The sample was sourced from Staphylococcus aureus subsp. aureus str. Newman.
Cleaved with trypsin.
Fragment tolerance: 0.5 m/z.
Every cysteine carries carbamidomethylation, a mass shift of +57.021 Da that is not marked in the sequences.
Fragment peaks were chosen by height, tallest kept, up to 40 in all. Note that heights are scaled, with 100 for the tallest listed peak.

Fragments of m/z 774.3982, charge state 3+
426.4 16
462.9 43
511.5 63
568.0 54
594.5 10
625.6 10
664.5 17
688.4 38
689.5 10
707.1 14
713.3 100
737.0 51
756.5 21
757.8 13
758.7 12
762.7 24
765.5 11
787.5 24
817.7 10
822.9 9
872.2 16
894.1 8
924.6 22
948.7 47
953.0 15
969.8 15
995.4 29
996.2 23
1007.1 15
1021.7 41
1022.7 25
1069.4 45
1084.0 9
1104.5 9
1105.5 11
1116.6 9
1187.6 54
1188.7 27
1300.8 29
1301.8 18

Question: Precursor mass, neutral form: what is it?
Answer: 2320.173 Da, which is the difference m/z − 1.00728 multiplied by 3.

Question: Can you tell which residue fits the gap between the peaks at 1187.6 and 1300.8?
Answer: The separation is 113.2, consistent with leucine or isoleucine (L/I) at residue mass 113.1.

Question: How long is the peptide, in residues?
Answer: 20 amino acid residues.

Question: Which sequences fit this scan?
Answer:
#1 IAFSCVEK(+8)EDIPHVFDSIAK(+8) (confidence 99%)

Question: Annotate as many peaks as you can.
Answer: 426.4 (y(4)), 462.9 (y(8)²⁺), 511.5 (y(9)²⁺), 568.0 (y(10)²⁺), 594.5 (b(10)²⁺), 625.6 (y(11)²⁺), 688.4 (y(6)), 689.5 (y(6) iso1), 713.3 (y(18)³⁺), 737.0 (y(19)³⁺), 757.8 (y(13)²⁺), 787.5 (y(7)), 817.7 (b(14)²⁺), 822.9 (y(14)²⁺), 872.2 (y(15)²⁺), 924.6 (y(8)), 948.7 (b(16)²⁺), 995.4 (y(17)²⁺), 1021.7 (y(9)), 1022.7 (y(9) iso1), 1069.4 (y(18)²⁺), 1084.0 (b(19)²⁺), 1104.5 (y(19)²⁺), 1187.6 (b(10)), 1188.7 (b(10) iso1), 1300.8 (b(11)), 1301.8 (b(11) iso1)